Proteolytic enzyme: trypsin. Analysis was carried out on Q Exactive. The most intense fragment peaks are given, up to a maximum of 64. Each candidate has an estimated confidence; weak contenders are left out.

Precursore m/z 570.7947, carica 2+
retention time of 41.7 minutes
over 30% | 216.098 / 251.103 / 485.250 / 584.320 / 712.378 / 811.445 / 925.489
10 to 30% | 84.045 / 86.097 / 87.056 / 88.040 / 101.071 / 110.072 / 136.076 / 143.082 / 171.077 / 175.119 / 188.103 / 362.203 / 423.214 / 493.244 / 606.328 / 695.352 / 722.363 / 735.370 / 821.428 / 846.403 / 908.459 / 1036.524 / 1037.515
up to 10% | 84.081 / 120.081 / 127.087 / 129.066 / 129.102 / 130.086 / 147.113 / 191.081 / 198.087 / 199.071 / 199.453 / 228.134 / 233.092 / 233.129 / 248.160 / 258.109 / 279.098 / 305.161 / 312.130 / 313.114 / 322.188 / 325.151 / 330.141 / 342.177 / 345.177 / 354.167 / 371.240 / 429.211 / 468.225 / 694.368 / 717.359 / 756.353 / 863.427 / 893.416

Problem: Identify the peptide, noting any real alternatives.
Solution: NTNVQVYFR - high

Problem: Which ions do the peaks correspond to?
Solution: 84.045 is imm. Q-NH3 | 87.056 is a1 | 101.071 is imm. Q | 120.081 is imm. F | 136.076 is imm. Y | 175.119 is y1 | 188.103 is a2 | 198.087 is b2-H2O | 199.071 is b2-NH3 | 216.098 is b2 | 228.134 is internal VQ | 305.161 is y2-NH3 | 312.130 is b3-H2O | 313.114 is b3-NH3 | 322.188 is y2 | 330.141 is b3 | 342.177 is internal NVQ | 429.211 is b4 | 468.225 is y3-NH3 | 485.250 is y3 | 584.320 is y4 | 695.352 is y5-NH3 | 712.378 is y5 | 811.445 is y6 | 908.459 is y7-NH3 | 925.489 is y7
Looks chimeric with: DYQELMNTK/2 at m/z 571.26, with 147.113 is y1 | 248.160 is y2 | 279.098 is b2 | 362.203 is y3 | 493.244 is y4 | 606.328 is y5 | 735.370 is y6 | 863.427 is y7